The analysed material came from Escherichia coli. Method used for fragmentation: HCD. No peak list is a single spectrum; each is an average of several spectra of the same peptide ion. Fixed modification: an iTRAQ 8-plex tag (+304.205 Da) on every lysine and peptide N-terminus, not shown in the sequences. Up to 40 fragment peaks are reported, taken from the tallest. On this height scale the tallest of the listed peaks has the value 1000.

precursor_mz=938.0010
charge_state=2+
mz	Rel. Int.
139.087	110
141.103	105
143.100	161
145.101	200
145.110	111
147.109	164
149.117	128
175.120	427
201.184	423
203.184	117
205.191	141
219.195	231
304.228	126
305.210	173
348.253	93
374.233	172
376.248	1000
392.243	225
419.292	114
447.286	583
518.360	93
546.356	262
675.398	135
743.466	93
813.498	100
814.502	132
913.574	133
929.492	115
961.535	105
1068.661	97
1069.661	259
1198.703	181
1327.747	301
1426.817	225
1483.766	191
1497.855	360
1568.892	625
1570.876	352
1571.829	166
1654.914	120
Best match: SPGGEITPEGLMAVGR 0.60
Peak annotations: y1 at 175.120; whole tag at 305.210; b1 at 392.243; y9 at 929.492; y15 at 1483.766